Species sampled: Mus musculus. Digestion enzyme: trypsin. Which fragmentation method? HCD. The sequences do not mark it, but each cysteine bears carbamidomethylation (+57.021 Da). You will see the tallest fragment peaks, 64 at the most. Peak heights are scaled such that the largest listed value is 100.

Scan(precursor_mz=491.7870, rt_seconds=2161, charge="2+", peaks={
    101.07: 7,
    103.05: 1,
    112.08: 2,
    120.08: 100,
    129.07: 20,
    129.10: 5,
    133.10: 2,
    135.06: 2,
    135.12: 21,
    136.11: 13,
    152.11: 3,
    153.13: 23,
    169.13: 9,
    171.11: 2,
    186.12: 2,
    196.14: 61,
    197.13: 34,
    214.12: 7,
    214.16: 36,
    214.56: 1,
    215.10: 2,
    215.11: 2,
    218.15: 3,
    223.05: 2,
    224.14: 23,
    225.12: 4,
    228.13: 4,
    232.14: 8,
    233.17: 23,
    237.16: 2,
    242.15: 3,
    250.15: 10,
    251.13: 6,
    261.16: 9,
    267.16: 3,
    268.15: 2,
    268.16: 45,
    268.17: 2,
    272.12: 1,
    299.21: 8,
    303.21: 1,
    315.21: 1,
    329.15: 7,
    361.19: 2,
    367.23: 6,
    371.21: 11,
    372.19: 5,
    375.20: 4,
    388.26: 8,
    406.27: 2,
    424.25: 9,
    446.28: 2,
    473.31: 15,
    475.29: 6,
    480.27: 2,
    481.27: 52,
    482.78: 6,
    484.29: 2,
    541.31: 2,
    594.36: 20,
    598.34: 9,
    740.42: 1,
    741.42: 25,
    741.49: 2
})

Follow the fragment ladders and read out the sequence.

Given a precursor m/z of 491.7870 and a charge of 2+, the neutral mass equals 981.559 Da.

y-ion series, C-terminus onward, starting at 19.018 (water plus a proton):
y1 153.13: +134.11 = K(+6.02)
y2 268.16: +115.03 = D
y3 367.23: +99.07 = V
y4 424.25: +57.02 = G
y5 481.27: +57.02 = G
y6 594.36: +113.09 = L/I
y7 741.42: +147.06 = F
MH+ exceeds the last y ion by 241.15, corresponding to a gap, perhaps L/I + Q

What the steps support is <gap 241.15>FLGGVDK(+6.02); they leave the rest open. Read L as L or I.

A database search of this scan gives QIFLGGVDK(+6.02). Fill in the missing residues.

241.15: QI, 241.143 by calculation
Total: 981.559 Da calculated, 981.559 Da from the precursor.

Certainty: 99%
Peaks accounted for: [(101.07, "a(1)"), (120.08, "immonium F"), (135.12, "y(1)-H2O"), (136.11, "y(1)-NH3"), (153.13, "y(1)"), (171.11, "internal LG"), (214.12, "internal GGV"), (214.16, "a(2)"), (215.10, "internal VD"), (224.14, "b(2)-H2O"), (225.12, "b(2)-NH3"), (228.13, "internal LGG"), (233.17, "internal IF-CO"), (242.15, "b(2)"), (250.15, "y(2)-H2O"), (251.13, "y(2)-NH3"), (261.16, "internal IF"), (268.16, "y(2)"), (272.12, "internal GVD"), (329.15, "internal GGVD"), (367.23, "y(3)"), (372.19, "b(3)-NH3"), (375.20, "internal FLGG"), (424.25, "y(4)"), (481.27, "y(5)"), (482.78, "parent-H2O²⁺"), (484.29, "b(4)-H2O"), (541.31, "b(5)-H2O"), (594.36, "y(6)"), (598.34, "b(6)-H2O"), (741.42, "y(7)")]